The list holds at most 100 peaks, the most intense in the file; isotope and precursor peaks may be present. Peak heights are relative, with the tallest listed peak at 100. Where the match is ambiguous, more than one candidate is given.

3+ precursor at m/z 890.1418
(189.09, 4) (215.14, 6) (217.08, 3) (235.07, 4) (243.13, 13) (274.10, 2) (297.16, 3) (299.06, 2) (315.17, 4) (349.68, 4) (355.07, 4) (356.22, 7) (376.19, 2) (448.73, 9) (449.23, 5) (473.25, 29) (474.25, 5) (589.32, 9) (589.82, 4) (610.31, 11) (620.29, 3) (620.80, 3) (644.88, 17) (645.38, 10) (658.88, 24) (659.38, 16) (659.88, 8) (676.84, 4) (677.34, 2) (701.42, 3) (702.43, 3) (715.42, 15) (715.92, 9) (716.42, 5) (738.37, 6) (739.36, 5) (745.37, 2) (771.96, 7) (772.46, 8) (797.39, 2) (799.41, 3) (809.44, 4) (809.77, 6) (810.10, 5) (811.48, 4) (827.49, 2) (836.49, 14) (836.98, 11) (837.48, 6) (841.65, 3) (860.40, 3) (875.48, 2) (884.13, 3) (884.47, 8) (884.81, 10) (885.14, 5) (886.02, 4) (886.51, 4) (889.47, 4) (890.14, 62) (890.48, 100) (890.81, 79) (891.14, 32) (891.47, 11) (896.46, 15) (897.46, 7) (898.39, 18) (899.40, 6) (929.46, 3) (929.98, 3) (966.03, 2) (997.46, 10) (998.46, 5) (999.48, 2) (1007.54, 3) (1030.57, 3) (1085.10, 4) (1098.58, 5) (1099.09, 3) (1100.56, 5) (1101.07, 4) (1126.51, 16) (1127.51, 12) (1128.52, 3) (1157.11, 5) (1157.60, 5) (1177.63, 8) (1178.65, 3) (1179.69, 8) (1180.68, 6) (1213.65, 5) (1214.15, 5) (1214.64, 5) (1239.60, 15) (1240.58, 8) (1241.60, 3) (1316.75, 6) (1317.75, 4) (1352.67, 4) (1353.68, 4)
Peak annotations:
376.19	y3
473.25	y4
610.31	y5
738.37	y6
898.39	y7
997.46	y8
1126.51	y9
1239.60	y10
620.29	y10^2
1352.67	y11
676.84	y11^2
745.37	y12^2
929.46	y16^2
1007.54	y17^2
1100.56	y18^2
1157.11	y19^2
1213.65	y20^2
809.44	y20^3
243.13	b2
356.22	b3
811.48	b6
1179.69	b10
1316.75	b11
658.88	b11^2
715.42	b12^2
771.96	b13^2
836.49	b14^2
886.02	b15^2
966.03	b16^2
1098.58	b18^2
827.49	b14-18^2
215.14	a2
884.13	parent-18^3
884.47	parent-17^3
890.14	parent^3
474.25	y4 M+1
620.80	y10^2 M+1
659.38	b11^2 M+1
659.88	b11^2 M+2
677.34	y11^2 M+1
715.92	b12^2 M+1
716.42	b12^2 M+2
772.46	b13^2 M+1
809.77	y20^3 M+1
810.10	y20^3 M+2
884.81	parent-17^3 M+1
885.14	parent-17^3 M+2
886.51	b15^2 M+1
890.48	parent^3 M+1
890.81	parent^3 M+2
891.14	parent^3 M+3
899.40	y7 M+1
998.46	y8 M+1
999.48	y8 M+2
1099.09	b18^2 M+1
1101.07	y18^2 M+1
1127.51	y9 M+1
1128.52	y9 M+2
1157.60	y19^2 M+1
1180.68	b10 M+1
1214.15	y20^2 M+1
1214.64	y20^2 M+2
1240.58	y10 M+1
1241.60	y10 M+2
1317.75	b11 M+1
1353.68	y11 M+1
Assignment: IEILWRPLTGHLLEVC(cam)QHPNSR
Confidence: very high, 99%
Other possibilities: none in contention
Modifications: carbamidomethylation on C16
Chemical formula: C119H190N36O32S
Calculated mass: 2667.4068 Da
Share of listed intensity explained: 80%
Species: Homo sapiens
Stretches of unproven order: I1-E2, P7-G10, N20-R22

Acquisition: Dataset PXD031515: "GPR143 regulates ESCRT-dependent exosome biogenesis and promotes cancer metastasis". The sample was prepared from Homo sapiens. The peptides were measured on Q Exactive.